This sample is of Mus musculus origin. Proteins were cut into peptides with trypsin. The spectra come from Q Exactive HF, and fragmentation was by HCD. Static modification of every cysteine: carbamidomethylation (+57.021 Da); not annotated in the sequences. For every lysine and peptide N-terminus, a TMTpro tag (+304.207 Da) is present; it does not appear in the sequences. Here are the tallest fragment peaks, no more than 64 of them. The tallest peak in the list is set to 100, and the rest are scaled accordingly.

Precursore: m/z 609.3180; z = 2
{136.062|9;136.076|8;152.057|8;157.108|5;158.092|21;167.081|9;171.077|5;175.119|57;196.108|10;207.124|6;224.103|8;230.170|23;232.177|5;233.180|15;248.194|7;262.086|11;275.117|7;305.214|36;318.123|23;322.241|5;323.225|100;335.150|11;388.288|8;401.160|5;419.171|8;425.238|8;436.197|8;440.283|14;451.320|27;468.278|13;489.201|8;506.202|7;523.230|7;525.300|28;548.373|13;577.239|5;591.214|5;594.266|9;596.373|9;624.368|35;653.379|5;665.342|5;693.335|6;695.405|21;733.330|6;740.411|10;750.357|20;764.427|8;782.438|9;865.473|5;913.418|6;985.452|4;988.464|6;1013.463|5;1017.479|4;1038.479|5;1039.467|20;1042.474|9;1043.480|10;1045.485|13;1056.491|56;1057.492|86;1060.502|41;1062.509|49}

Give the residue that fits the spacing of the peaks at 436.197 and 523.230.
The step is 87.033; serine (S) has residue mass 87.032 and matches it.

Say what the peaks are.
  136.076 Y immonium
  157.108 y1-H2O+
  158.092 y1-NH3+
  175.119 y1+
  305.214 intact tag
  318.123 y2-NH3+
  335.150 y2+
  419.171 y3-NH3+
  436.197 y3+
  440.283 a1+
  468.278 b1+
  506.202 y4-NH3+
  523.230 y4+
  525.300 b2+
  577.239 y5-NH3+
  594.266 y5+
  596.373 a3+
  624.368 b3+
  693.335 y6+
  695.405 b4+
  733.330 y7-NH3+
  750.357 y7+
  764.427 b5-H2O+
  782.438 b5+
  865.473 b6-H2O+

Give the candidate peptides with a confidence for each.
YGVASTCR (confidence 0.99)

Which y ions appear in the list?
y1, y2, y3, y4, y5, y6 and y7.

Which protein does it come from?
Major centromere autoantigen B (Cenpb, P27790), residues 59 to 66.

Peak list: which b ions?
b1, b2, b3, b4 and b5.

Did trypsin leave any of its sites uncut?
No site was missed.